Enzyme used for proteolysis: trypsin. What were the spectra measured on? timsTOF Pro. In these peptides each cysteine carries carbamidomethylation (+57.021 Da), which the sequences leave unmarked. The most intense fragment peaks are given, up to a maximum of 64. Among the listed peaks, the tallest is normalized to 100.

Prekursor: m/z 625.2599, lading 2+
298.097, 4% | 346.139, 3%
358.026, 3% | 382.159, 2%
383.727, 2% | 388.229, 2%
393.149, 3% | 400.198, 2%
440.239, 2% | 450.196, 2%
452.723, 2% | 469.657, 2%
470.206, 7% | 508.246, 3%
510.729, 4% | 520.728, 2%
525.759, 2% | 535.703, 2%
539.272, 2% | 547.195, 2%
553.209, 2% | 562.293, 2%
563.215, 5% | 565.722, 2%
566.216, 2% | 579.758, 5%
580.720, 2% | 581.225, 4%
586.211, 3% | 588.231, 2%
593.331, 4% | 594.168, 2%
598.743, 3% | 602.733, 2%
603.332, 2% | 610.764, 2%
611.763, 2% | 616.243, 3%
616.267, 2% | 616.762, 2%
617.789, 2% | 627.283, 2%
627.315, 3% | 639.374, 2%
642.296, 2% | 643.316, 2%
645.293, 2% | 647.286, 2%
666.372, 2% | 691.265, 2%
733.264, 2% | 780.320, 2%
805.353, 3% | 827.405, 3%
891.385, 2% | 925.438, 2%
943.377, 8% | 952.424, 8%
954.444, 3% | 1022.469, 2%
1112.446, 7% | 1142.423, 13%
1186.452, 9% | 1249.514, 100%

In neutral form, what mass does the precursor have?
The neutral mass is 1248.505 Da, from (m/z − 1.00728) × 2.

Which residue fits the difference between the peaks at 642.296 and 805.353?
The gap is 163.057, which matches tyrosine (Y), residue mass 163.063.

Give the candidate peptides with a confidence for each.
HCFYTAYCK
Estimated probability: 99%
Alternatives: none found

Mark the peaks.
298.097 b2 | 346.139 b5-18^2 | 470.206 y3 | 642.296 y5 | 691.265 b5-18 | 780.320 b6 | 805.353 y6 | 943.377 b7 | 952.424 y7 | 1112.446 y8 | 1249.514 p

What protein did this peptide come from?
HD domain-containing protein (SAMN05444388_12514, A0A1M5W8M0), residues 171 to 179.

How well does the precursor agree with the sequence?
Calculated m/z 625.2601 implies an error of -0.3 ppm.